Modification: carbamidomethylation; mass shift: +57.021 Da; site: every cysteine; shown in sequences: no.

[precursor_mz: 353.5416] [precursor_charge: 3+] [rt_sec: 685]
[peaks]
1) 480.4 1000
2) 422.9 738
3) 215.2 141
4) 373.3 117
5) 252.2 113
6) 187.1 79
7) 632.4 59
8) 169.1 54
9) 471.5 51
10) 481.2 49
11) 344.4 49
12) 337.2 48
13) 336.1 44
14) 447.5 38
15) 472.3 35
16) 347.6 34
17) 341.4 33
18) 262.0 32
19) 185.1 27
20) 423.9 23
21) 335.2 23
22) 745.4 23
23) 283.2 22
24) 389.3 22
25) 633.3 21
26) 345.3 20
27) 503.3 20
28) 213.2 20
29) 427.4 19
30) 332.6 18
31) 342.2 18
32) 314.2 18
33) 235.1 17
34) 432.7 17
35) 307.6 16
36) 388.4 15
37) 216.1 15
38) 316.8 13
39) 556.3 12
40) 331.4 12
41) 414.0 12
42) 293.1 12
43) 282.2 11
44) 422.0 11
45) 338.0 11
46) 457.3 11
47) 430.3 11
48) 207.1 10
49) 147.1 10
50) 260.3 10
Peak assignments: y4+ = 503.3 | y4++ = 252.2 | y5+ = 632.4 | y6+ = 745.4 | y6++ = 373.3 | y7++ = 422.9 | y8++ = 480.4 | b2+ = 215.2 | a2+ = 187.1 | y5+ isotope = 633.3
Best candidate: VDVIEDKLK, 0.99
PTMs: none
Monoisotopic mass: 1057.6019 Da
Share of listed intensity explained: 71%
Bond coverage: 5 of 8

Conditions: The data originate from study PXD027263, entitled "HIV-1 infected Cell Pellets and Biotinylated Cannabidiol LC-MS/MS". Sample from Homo sapiens. Experimental condition: strain: U1 (HIV-1 infected promonocytic cell line); material: cell lysate, monocytes; treatment: D-biotin (control bait); extract: streptavidin pull-down, low salt wash (TNE50 + 0.1% NP40). The proteins had been digested by trypsin. The instrument in this experiment was Orbitrap Fusion; ions were fragmented by CID. Expect fragment mass errors of up to 0.5 m/z.